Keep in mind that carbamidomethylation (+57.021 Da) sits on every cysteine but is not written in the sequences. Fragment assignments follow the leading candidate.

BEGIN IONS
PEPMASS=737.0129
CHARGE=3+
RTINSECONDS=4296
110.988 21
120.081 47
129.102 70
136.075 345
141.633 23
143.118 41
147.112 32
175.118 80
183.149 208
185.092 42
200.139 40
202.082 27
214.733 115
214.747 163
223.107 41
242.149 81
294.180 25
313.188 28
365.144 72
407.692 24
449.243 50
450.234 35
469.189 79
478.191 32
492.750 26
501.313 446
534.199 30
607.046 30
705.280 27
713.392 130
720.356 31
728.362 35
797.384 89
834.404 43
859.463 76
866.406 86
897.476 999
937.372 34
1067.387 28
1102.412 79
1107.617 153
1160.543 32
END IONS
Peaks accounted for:
y1 +R 175.118
y4 +PTK 501.313
y6 +PD 713.392
y8 +PS 897.476
y8 2+ 449.243
y10 +PL 1107.617
y13 2+ +NSM[Oxidation] 728.362
y15 2+ +EM[Oxidation] 866.406
b3 +YSN 365.144
b9 1102.412
y15-CH4SO 2+ 834.404
b8-H2O 937.372
a2 223.107
internal PS 185.092
internal SN 202.082
Y immonium 136.075
First choice: YSNIEM[Oxidation]NSM[Oxidation]PLPSPDPTKR, 0.90
Chemical formula: C93H149N25O33S2
Cleavages seen: 8 of 18
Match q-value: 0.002
Observed mass: 2208.017 Da

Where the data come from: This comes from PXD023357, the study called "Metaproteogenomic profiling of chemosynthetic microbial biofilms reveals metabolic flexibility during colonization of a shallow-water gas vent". Sample conditions: organism: microbial mat metagenome (Epsilon- and Gammaproteobacteria); material: filamentous microbial biofilm; setting: shallow-water marine gas vent, about 3 m depth; extract: total protein, Laemmli buffer and urea, in-gel trypsin digest; method: label-free nanoLC-MS/MS, C18, Q Exactive HF, data-dependent acquisition. Digestion of the proteins employed trypsin.